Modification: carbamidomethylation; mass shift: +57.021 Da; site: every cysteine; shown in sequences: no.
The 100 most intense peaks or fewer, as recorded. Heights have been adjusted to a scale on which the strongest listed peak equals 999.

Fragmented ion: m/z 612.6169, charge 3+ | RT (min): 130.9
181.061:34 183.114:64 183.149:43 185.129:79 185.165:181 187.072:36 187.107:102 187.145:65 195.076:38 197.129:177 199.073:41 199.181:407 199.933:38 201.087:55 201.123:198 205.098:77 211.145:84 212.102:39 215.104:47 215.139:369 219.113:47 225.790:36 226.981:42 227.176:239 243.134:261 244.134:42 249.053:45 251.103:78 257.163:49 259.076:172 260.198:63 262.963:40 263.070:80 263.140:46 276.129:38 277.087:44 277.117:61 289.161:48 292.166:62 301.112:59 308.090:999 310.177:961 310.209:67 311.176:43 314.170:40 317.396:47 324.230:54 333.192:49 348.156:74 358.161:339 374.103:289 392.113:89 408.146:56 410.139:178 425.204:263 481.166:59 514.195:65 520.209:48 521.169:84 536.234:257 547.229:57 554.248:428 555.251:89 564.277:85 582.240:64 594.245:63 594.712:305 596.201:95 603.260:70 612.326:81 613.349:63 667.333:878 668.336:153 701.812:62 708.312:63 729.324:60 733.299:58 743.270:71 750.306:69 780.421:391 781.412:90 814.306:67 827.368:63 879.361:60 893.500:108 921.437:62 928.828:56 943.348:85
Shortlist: {"GFEM(+15.99)DFAELLLEDYK": "99%"}
Intensity explained: 44% | Cleavages seen: 11 of 14 | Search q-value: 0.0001 | Observed mass: 1834.829 Da | Residues the ladder does not order: G1-F2, E3-M4, Y14-K15
Explained peaks: 205.098 b2; 292.166 y2-H2O; 310.177 y2; 314.170 int. AEL; 348.156 int. FAE; 358.161 int. LED; 374.103 int. EM(+15.99)D-H2O; 392.113 int. EM(+15.99)D; 410.139 int. M(+15.99)DF; 425.204 y3; 481.166 b4; 536.234 y4-H2O; 554.248 y4; 555.251 y4 iso1; 596.201 b5; 667.333 y5; 668.336 y5 iso1; 743.270 b6; 750.306 b7-CH4SO; 780.421 y6; 814.306 b7; 893.500 y7; 943.348 b8

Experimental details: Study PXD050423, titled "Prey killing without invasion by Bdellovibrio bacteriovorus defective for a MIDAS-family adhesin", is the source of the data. Proteolytic enzyme: trypsin. MS2 spectra: HCD, acquired on Q Exactive.